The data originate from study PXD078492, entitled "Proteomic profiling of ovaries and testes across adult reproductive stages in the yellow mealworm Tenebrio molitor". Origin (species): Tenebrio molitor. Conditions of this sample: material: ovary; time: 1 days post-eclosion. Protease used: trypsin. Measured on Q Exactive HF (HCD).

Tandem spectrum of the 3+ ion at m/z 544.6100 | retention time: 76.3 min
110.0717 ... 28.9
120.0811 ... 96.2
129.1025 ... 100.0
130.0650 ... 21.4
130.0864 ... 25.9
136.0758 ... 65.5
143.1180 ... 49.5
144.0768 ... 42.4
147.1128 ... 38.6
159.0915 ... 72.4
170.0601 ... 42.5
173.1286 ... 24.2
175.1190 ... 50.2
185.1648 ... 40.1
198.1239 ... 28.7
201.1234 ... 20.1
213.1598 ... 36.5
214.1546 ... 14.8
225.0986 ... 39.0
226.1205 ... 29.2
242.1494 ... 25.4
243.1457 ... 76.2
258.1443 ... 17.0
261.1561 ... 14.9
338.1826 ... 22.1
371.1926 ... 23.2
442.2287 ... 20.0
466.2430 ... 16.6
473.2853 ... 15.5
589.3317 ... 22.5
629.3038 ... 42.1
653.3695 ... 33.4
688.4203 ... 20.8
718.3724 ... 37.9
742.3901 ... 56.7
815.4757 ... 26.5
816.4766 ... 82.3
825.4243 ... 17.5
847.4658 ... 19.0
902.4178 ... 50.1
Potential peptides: {"(+57.02)-LAEAEETIESLNQK": "low"}
Assigned peaks:
110.0717 ... 28.9 ?
120.0811 ... 96.2 ?
129.1025 ... 100.0 y1-H2O
130.0650 ... 21.4 ?
130.0864 ... 25.9 y1-NH3
136.0758 ... 65.5 ?
143.1180 ... 49.5 a1
144.0768 ... 42.4 ?
147.1128 ... 38.6 y1
159.0915 ... 72.4 ?
170.0601 ... 42.5 ?
173.1286 ... 24.2 ?
175.1190 ... 50.2 ?
185.1648 ... 40.1 ?
198.1239 ... 28.7 ?
201.1234 ... 20.1 ?
213.1598 ... 36.5 ?
214.1546 ... 14.8 a2
225.0986 ... 39.0 ?
226.1205 ... 29.2 ?
242.1494 ... 25.4 b2
243.1457 ... 76.2 ?
258.1443 ... 17.0 y2-NH3
261.1561 ... 14.9 ?
338.1826 ... 22.1 ?
371.1926 ... 23.2 b3
442.2287 ... 20.0 b4
466.2430 ... 16.6 ?
473.2853 ... 15.5 ?
589.3317 ... 22.5 y5
629.3038 ... 42.1 ?
653.3695 ... 33.4 ?
688.4203 ... 20.8 ?
718.3724 ... 37.9 y6
742.3901 ... 56.7 ?
815.4757 ... 26.5 ?
816.4766 ... 82.3 ?
825.4243 ... 17.5 ?
847.4658 ... 19.0 ?
902.4178 ... 50.1 ?